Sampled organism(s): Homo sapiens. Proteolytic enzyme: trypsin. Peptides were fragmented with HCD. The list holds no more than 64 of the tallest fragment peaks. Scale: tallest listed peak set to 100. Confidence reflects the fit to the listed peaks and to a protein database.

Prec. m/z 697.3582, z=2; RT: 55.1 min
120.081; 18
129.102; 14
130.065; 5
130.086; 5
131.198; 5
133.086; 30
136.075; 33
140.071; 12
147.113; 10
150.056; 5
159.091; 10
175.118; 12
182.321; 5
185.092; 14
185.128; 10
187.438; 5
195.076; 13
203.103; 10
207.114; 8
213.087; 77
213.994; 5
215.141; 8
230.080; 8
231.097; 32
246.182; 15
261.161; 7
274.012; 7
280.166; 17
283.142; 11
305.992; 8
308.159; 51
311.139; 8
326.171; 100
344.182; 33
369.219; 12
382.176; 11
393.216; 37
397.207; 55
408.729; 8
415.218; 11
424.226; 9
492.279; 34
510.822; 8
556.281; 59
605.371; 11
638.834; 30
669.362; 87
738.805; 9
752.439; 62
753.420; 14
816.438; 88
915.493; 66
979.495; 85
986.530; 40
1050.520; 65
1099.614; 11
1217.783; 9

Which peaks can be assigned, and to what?
147.11  y1
246.18  y2
393.22  y3
556.28  y4
669.36  y5
816.44  y6
979.50  y7
1050.52  y8
231.10  b2
344.18  b3
415.22  b4
129.10  y1-H2O
130.09  y1-NH3
492.28  y4-CH4SO
752.44  y6-CH4SO
915.49  y7-CH4SO
986.53  y8-CH4SO
1099.61  y9-CH4SO
213.09  b2-H2O
326.17  b3-H2O
397.21  b4-H2O
203.10  a2
185.13  internal LA
215.14  internal TL
261.16  internal FI
283.14  internal YF-CO
311.14  internal YF
382.18  internal AYF
424.23  internal YFI
120.08  F immonium
136.08  Y immonium

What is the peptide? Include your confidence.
{"ETLAYFIYM[Oxidation]VK": "99%"}

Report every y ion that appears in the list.
y1, y2, y3, y4, y5, y6, y7 and y8.

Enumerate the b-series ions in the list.
b2, b3 and b4.